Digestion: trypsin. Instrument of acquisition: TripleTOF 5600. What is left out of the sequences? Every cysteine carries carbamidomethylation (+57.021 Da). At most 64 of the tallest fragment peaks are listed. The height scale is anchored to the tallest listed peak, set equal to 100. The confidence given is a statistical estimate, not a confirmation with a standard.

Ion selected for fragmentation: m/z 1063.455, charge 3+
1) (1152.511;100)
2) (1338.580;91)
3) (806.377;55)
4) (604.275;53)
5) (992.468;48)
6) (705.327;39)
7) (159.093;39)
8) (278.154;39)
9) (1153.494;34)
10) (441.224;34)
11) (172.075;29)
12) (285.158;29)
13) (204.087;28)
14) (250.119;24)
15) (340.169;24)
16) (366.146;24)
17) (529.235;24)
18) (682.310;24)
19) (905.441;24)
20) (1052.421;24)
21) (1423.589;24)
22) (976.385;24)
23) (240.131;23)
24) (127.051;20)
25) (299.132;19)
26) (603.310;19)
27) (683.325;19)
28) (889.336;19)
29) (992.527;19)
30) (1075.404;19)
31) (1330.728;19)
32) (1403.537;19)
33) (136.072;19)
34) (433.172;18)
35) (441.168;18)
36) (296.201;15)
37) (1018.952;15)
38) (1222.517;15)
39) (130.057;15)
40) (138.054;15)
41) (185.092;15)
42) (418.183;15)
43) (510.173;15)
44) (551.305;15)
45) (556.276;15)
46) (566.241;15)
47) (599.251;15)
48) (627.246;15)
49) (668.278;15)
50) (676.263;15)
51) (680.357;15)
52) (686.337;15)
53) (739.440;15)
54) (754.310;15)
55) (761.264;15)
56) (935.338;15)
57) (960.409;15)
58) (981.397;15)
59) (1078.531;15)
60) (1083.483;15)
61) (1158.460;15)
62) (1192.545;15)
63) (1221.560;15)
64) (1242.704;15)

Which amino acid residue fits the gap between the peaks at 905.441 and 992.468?
The gap amounts to 87.027; the matching residue is serine (S) at residue mass 87.032.

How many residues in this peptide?
It has 25 residues.

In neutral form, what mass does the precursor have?
The neutral mass is 3187.343 Da, from (m/z − 1.00728) × 3.

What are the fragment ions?
278.154 is y2 +MK | 441.224 is y3 +Y | 604.275 is y4 +Y | 705.327 is y5 +T | 806.377 is y6 +T | 905.441 is y7 +V | 992.468 is y8 +S | 1152.511 is y9 +C | 1338.580 is y10 +W | 172.075 is b2 +GN | 285.158 is b3 +L | 1221.560 is b10 | 1423.589 is b12 +DS | 754.310 is b13-NH3++ | 159.093 is imm(W)

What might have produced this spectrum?
GNLYFDCTLHDSTYYWCSVTTYYMK
Chance of being right: 0.99

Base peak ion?
Peak m/z 1152.511 -> y9: the last 9 residues (CSVTTYYMK), charge 1+.

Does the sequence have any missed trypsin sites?
Zero.

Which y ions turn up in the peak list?
y2, y3, y4, y5, y6, y7, y8, y9 and y10.